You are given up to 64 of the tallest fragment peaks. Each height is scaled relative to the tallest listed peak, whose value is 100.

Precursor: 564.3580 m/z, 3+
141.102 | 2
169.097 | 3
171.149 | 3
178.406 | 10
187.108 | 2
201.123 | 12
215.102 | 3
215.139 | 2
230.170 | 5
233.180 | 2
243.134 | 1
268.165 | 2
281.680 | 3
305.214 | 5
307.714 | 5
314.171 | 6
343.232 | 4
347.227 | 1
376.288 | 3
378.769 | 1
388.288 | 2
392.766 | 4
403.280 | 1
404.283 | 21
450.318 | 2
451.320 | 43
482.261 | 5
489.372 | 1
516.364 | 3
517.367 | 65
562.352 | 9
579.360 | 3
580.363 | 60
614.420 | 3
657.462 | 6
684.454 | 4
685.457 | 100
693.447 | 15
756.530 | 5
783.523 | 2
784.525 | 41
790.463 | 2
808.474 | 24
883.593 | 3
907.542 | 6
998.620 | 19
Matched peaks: 451.320 = y1 +K[TMTpro], 580.363 = y2 +E, 693.447 = y3 +I, 347.227 = y3^2+, 808.474 = y4 +D, 907.542 = y5 +V, 404.283 = b1 +[TMTpro]-V, 517.367 = b2 +L, 614.420 = b3 +P, 685.457 = b4 +A, 784.525 = b5 +V, 883.593 = b6 +V, 998.620 = b7 +D, 562.352 = y2-H2O, 281.680 = y2-H2O^2+, 790.463 = y4-H2O, 376.288 = a1, 489.372 = a2, 657.462 = a4, 756.530 = a5, 141.102 = PA-CO internal, 169.097 = PA internal, 187.108 = VD-CO internal, 215.102 = VD internal, 215.139 = IE-CO internal, 243.134 = IE internal, 268.165 = PAV internal, 314.171 = VVD internal, 482.261 = PAVVD internal, 305.214 = cleaved tag
Top hit: [TMTpro]-VLPAVVDIEK[TMTpro]
Match confidence: almost certain
Next best: -
PTMs: a TMTpro tag on the N-terminus and a TMTpro tag on K10; Mass error: -0.3 ppm; Cleavages seen: 9 of 9; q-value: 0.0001; Protein: Very large A-kinase anchor protein (CRYBG3, Q68DQ2); Species: Homo sapiens; Measured neutral mass: 1690.052 Da; Stretches of unproven order: none

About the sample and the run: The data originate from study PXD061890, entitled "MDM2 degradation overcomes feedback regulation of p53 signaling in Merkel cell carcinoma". The biological source of the sample is Homo sapiens. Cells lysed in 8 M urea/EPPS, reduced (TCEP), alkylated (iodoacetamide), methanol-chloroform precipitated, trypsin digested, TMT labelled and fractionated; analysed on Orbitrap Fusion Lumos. Enzyme: trypsin. The spectra come from Orbitrap Fusion Lumos, and fragmentation was by HCD.